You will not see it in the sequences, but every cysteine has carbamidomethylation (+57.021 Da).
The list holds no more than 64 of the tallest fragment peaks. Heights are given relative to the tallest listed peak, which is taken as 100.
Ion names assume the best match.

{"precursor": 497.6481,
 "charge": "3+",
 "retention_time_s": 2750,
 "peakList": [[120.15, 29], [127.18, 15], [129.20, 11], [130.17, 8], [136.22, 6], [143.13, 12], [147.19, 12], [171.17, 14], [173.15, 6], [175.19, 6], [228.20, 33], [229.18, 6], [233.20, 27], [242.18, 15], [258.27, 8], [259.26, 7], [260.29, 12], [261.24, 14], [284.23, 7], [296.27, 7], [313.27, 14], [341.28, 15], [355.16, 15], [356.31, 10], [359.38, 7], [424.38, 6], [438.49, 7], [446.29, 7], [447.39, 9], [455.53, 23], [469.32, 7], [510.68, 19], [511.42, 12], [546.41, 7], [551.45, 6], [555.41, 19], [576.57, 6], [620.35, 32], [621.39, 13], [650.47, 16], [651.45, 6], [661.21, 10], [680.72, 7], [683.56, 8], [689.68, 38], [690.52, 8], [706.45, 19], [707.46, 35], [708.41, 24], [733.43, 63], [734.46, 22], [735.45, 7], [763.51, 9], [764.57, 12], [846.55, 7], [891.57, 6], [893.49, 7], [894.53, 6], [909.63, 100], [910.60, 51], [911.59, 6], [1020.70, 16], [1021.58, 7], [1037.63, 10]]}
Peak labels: 129.20 is y1-H2O+, 143.13 is a2+, 147.19 is y1+, 171.17 is b2+, 228.20 is b3+, 242.18 is y2-H2O+, 260.29 is y2+, 313.27 is a4+, 341.28 is b4+, 359.38 is y3+, 446.29 is y8-H2O++, 455.53 is y8++, 555.41 is y5+, 661.21 is y12++, 683.56 is y6+, 689.68 is y13++, 891.57 is y8-H2O+, 909.63 is y8+, 910.60 is y8+ isotope, 1020.70 is y9-NH3+, 1021.58 is y9-NH3+ isotope, 1037.63 is y9+
Best candidate: LGGLLQPEKPVVLK
Match probability: 0.99
Alternative assignments: none in contention
Precursor error: -0.5 ppm | Bond coverage: 11 of 13 | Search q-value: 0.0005 | Taxon: Homo sapiens | Observed mass: 1489.922 Da

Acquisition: Sample: Homo sapiens. The digestion used trypsin. Setup: Orbitrap Fusion, HCD. MS2 resolution: low (0.5 m/z tolerance).